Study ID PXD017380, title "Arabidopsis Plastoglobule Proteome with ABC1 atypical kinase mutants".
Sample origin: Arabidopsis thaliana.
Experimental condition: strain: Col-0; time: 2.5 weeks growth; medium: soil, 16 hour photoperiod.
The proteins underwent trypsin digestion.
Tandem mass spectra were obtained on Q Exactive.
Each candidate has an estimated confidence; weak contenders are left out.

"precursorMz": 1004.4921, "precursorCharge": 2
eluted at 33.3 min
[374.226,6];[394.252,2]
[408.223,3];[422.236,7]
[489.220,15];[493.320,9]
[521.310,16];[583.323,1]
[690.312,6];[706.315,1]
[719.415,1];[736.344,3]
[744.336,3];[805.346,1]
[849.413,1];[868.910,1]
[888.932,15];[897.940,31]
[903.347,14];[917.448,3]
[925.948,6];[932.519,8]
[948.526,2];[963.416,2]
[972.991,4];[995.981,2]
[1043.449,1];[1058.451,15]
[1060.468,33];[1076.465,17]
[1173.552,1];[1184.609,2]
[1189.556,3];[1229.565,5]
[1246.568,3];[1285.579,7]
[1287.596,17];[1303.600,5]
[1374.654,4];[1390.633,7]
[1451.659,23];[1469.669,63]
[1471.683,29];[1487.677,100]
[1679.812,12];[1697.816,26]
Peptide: VGGPPLPSGGLP[Oxidation]GTDNSDQAR
Confidence: 70%
Other contenders: something else [30%]
Neutral mass: 2006.970 Da
Peak annotations:
| m/z | ion |
|---|---|
| 408.223 | b5+ |
| 521.310 | b6+ |
| 690.312 | y6+ |
| 744.336 | y15++ |
| 805.346 | y7+ |
| 849.413 | y17++ |
| 888.932 | y18-H2O++ |
| 897.940 | y18++ |
| 917.448 | y19-H2O++ |
| 932.519 | b11+ |
| 963.416 | y9+ |
| 995.981 | parent-NH3++ |
| 1058.451 | y10-H2O+ |
| 1076.465 | y10+ |
| 1189.556 | y11+ |
| 1246.568 | y12+ |
| 1285.579 | y13-H2O+ |
| 1303.600 | y13+ |
| 1390.633 | y14+ |
| 1469.669 | y15-H2O+ |
| 1487.677 | y15+ |
| 1679.812 | y17-H2O+ |
| 1697.816 | y17+ |